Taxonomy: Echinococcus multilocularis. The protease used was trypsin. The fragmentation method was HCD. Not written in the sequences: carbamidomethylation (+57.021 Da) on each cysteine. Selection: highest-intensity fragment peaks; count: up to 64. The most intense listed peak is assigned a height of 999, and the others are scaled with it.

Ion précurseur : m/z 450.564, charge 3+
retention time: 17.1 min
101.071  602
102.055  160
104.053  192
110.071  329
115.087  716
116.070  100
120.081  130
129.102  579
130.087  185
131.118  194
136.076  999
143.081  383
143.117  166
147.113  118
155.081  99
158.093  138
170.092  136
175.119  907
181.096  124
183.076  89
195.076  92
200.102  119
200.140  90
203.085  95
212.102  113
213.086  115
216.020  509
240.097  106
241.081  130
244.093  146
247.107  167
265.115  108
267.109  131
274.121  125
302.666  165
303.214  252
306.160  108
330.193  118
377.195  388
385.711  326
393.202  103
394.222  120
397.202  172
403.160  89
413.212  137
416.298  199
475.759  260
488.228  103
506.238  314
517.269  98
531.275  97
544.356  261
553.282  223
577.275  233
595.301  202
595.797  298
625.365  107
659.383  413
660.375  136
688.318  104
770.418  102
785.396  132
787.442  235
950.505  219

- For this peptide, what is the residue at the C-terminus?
  Arginine (R)

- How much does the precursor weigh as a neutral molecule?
  1348.670 Da = 3 × (m/z − 1.00728).

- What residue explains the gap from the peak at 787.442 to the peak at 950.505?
  A difference of 163.063 is observed; it matches tyrosine (Y), residue mass 163.063.

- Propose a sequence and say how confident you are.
  AAQEYQDQLKR
Est. probability: 99%
Competing matches: -

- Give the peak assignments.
  imm Y: 136.076
y(1): 175.119
a(2): 115.087
imm Q: 101.071
y(5): 659.383
b(2): 143.081
y(6)-NH3++: 385.711
y(9)-NH3++: 595.797
y(4): 544.356
y(7)++: 475.759
y(2): 303.214
y(6): 787.442
y(7): 950.505
y(9)-H2O++: 595.301
y(3): 416.298
imm E: 102.055
internal-QD: 244.093
y(1)-NH3: 158.093
y(6)++: 394.222
internal-AQ: 200.102
y(5)++: 330.193
y(6)-NH3: 770.418
y(8)-H2O++: 531.275
y(3)-NH3++: 200.140

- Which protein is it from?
  Transforming acidic coiled coil containing (EmuJ_000828050, A0A068YEN4), residues 299 to 309.